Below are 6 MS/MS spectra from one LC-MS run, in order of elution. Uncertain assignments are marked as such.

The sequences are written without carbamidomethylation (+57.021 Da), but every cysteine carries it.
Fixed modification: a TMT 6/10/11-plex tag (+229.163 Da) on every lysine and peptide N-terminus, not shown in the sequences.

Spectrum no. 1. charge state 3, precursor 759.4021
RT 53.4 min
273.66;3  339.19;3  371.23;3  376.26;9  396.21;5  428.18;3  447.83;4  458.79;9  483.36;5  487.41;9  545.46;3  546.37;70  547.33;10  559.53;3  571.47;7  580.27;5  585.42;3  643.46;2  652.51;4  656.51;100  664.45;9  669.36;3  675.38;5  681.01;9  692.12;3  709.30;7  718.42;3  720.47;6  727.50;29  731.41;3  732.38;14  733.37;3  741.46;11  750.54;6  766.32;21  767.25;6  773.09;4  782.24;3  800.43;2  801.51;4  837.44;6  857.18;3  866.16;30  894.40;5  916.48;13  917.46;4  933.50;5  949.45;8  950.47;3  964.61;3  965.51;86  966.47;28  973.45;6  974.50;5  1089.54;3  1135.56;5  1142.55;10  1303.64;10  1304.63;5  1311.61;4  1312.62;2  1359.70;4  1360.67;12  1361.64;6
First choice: VGP[Oxidation]P[Oxidation]GPAGAP[Oxidation]GPAGP[Oxidation]AGEP[Oxidation]GK
Chance of being right: 60%
Runners-up: VGPP[Oxidation]GP[Oxidation]AGAP[Oxidation]GPAGP[Oxidation]AGEP[Oxidation]GK [10%]
The site of the modification is ambiguous.
Observed mass: 2275.184 Da
Interpreted peaks for the first candidate:
  273.66 y3^2+
  376.26 y1
  458.79 y7^2+
  487.41 y8^2+
  546.37 y3
  547.33 y3 isotope
  571.47 y10^2+
  652.51 b13^2+
  656.51 y12^2+
  669.36 b5
  675.38 y4
  681.01 b14^2+
  720.47 y14^2+
  732.38 y5
  733.37 y5 isotope
  766.32 b6
  767.25 b6 isotope
  801.51 b17^2+
  837.44 b7
  866.16 b18^2+
  894.40 b8
  916.48 y7
  917.46 y7 isotope
  965.51 b9
  966.47 b9 isotope
  973.45 y8
  1135.56 b11
  1303.64 b13
  1304.63 b13 isotope
  1311.61 y12
  1312.62 y12 isotope
  1360.67 b14
  1361.64 b14 isotope

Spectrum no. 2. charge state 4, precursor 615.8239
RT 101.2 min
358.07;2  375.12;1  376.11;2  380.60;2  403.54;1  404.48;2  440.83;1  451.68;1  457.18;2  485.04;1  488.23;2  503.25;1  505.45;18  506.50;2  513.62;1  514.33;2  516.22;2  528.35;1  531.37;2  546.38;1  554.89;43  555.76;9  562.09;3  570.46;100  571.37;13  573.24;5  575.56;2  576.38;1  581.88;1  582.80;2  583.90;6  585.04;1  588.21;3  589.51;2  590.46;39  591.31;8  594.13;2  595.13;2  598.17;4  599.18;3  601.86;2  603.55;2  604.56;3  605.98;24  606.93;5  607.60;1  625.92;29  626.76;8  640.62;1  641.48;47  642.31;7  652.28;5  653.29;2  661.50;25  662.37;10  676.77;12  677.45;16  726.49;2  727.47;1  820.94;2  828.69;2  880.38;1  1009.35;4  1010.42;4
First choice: M[Oxidation]QFPMEVAAAP[Oxidation]GRP[Oxidation]GPP[Oxidation]GK
Chance of being right: 60%
Runners-up: M[Oxidation]QFPMEVAAAP[Oxidation]GRPGP[Oxidation]P[Oxidation]GK [5%]
The site of the modification is ambiguous.
Observed mass: 2459.266 Da
Interpreted peaks for the first candidate:
  488.23 b2-NH3
  505.45 b2 or b6^2+
  554.89 b7^2+
  570.46 y9^2+
  590.46 b8^2+
  605.98 y10^2+
  625.92 b9^2+
  641.48 y11^2+
  652.28 b3
  653.29 b3 isotope
  661.50 b10^2+
  676.77 y12^2+
  726.49 y13^2+
  1009.35 b6

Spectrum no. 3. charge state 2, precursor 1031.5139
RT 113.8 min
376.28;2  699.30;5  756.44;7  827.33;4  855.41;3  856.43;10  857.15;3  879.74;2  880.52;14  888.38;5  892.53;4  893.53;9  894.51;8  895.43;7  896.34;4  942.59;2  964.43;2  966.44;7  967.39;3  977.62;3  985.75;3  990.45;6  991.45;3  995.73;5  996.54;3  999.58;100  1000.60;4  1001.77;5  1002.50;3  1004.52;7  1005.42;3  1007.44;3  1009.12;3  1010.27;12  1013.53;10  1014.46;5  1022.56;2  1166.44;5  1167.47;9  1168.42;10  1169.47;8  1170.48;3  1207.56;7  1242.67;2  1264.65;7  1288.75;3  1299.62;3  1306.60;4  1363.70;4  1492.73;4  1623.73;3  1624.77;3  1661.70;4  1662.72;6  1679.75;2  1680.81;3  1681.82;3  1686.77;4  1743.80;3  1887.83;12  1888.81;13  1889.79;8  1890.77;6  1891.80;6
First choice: GP[Oxidation]P[Oxidation]GPMGPP[Oxidation]GLAGPPGESGR
Chance of being right: 20%
Runners-up: GPP[Oxidation]GPM[Oxidation]GPP[Oxidation]GLAGPPGESGR [10%]
The site of the modification is ambiguous.
Observed mass: 2061.013 Da
Interpreted peaks for the first candidate:
  699.30 y7
  756.44 y8
  827.33 y9
  855.41 b7
  888.38 y19^2+
  1022.56 precursor-H2O^2+
  1264.65 y14
  1288.75 b12-H2O
  1306.60 b12
  1363.70 b13
  1492.73 y16
  1662.72 y18
  1743.80 b17
  1887.83 b19
  1888.81 b19 isotope

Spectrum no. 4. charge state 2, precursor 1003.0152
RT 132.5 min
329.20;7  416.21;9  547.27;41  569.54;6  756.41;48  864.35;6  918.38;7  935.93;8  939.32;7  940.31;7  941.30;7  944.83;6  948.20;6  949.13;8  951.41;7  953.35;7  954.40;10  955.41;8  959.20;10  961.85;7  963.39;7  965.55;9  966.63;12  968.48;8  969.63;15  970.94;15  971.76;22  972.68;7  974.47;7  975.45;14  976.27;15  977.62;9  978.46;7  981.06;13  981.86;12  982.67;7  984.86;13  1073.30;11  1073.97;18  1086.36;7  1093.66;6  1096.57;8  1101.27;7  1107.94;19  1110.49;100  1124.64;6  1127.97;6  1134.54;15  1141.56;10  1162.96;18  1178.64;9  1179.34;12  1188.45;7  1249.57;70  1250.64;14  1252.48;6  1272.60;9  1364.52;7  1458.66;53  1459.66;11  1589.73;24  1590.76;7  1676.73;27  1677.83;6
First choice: VSPQDANSLMAN[Deamidated]GTLTR
Chance of being right: 99%
Elemental formula: C80[13C]4H142N23[15N]O30S; Observed mass: 2004.016 Da; Order not shown by the fragments: P3-Q4, A11-N12, G13-R17
Interpreted peaks:
  329.20 b1
  416.21 b2
  547.27 y5
  756.41 b5
  864.35 y8
  941.30 b7
  977.62 y9
  1124.64 b9-NH3
  1141.56 b9
  1178.64 y11
  1249.57 y12
  1250.64 y12 isotope
  1272.60 b10
  1364.52 y13
  1458.66 b12
  1459.66 b12 isotope
  1589.73 y15
  1590.76 y15 isotope
  1676.73 y16
  1677.83 y16 isotope

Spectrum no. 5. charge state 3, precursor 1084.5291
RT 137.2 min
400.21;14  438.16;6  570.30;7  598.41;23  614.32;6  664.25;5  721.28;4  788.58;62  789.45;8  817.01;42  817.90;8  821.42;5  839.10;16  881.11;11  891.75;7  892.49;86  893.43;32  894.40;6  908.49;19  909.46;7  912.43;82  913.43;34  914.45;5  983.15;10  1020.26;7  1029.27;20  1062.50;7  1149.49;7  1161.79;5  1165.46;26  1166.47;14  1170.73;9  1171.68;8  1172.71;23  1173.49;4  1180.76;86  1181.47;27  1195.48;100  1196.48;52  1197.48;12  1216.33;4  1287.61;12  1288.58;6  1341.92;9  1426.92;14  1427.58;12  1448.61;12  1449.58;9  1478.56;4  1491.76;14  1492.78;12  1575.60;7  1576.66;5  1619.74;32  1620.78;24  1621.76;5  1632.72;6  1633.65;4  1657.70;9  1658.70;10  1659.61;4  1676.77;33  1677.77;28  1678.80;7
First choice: unknown
Observed mass: 3250.565 Da

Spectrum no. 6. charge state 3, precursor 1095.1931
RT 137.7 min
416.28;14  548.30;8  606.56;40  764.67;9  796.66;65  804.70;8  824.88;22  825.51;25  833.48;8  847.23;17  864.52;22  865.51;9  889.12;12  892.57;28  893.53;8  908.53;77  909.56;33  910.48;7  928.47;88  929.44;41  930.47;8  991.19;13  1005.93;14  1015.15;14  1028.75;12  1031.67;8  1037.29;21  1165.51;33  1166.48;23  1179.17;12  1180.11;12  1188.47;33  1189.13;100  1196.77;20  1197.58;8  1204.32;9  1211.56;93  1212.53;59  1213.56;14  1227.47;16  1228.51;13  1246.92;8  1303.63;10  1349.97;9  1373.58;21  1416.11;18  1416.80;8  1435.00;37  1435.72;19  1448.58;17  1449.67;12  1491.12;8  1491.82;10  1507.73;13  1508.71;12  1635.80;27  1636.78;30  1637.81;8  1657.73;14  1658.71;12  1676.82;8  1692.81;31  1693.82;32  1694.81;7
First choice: GLP[Oxidation]GPP[Oxidation]GAP[Oxidation]GPQGFQGPPGEPGEPGGSGPM[Oxidation]GPR
Chance of being right: 25%
Runners-up: GLP[Oxidation]GPPGAP[Oxidation]GP[Oxidation]QGFQGPPGEPGEP[Oxidation]GGSGPMGPR [5%]
The site of the modification is ambiguous.
Observed mass: 3282.557 Da
Interpreted peaks for the first candidate:
  416.28 y9^2+
  606.56 y13^2+
  796.66 y17^2+
  824.88 y18^2+
  847.23 b16^2+
  889.12 y19^2+
  908.53 b8
  909.56 b8 isotope
  928.47 y10
  929.44 y10 isotope
  991.19 y21^2+
  1037.29 b20^2+
  1188.47 y25^2+
  1211.56 y13
  1212.53 y13 isotope
  1227.47 b24^2+
  1303.63 b12
  1507.73 b14
  1508.71 b14 isotope
  1635.80 b15
  1636.78 b15 isotope
  1692.81 b16
  1693.82 b16 isotope

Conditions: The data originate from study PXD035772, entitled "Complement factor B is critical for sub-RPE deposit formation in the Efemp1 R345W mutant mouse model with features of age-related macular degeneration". Biological source: Mus musculus. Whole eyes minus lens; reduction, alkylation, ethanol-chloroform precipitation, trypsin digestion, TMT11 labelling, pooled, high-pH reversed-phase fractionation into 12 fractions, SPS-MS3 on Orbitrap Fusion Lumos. Enzyme used for proteolysis: trypsin. The fragmentation method was CID, and the measurements were made on Orbitrap Fusion Lumos. Fragments were measured at unit resolution, so match them within 0.5 m/z.